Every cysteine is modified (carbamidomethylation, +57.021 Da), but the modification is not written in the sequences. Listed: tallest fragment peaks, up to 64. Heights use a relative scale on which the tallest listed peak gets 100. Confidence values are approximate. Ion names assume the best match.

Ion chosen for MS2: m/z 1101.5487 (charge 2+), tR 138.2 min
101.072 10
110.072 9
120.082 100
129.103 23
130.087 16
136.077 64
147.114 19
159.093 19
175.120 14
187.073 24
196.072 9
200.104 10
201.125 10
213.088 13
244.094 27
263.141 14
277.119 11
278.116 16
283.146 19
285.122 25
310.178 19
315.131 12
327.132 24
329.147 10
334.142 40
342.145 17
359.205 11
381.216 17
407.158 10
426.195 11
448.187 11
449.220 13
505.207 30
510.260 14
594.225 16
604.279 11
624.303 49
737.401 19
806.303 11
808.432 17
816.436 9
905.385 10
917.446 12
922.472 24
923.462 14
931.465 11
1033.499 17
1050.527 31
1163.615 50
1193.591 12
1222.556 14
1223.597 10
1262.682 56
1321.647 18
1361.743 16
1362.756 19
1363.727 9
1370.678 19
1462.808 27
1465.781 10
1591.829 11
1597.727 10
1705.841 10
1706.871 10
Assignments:
* 147.114 = y(1) +K
* 310.178 = y(2) +Y
* 381.216 = y(3) +A
* 510.260 = y(4) +E
* 624.303 = y(5) +N
* 808.432 = y(7) +AI
* 922.472 = y(8) +N
* 1050.527 = y(9) +Q
* 1163.615 = y(10) +L
* 1262.682 = y(11) +V
* 1361.743 = y(12) +V
* 1462.808 = y(13) +T
* 187.073 = b(2) +GE
* 334.142 = b(3) +F
* 129.103 = y(1)-H2O
* 130.087 = y(1)-NH3
* 1033.499 = y(9)-NH3
* 594.225 = b(5)-NH3
* 201.125 = int(TV)
* 244.094 = int(NE)
* 277.119 = int(EF)
* 278.116 = int(YN)
* 315.131 = int(NEA)
* 407.158 = int(YNE)
* 101.072 = imm. Q
* 120.082 = imm. F
* 136.077 = imm. Y
* 1362.756 = y(12) iso1
Best candidate: GEFYNETVVLQNAINEAYK
ID confidence: confident
Next best: none found
Modifications: none; Formula: C99H148N24O33; Matched intensity: 61%; Bonds covered: 14 of 18; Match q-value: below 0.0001; From protein: NADH dehydrogenase [ubiquinone] flavoprotein 1, mitochondrial (NDH51, Q59TD5); Location: 162-180; Neutral mass: 2201.083 Da; Stretches of unproven order: G1-E2, Y4-E6, A13-I14

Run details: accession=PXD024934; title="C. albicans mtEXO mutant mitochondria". organism=Candida albicans. Recorded for this sample: material: isolated mitochondria; extract: FASP trypsin digest. The sample was digested using trypsin. Spectra were acquired by HCD fragmentation; the instrument was LTQ Orbitrap Elite.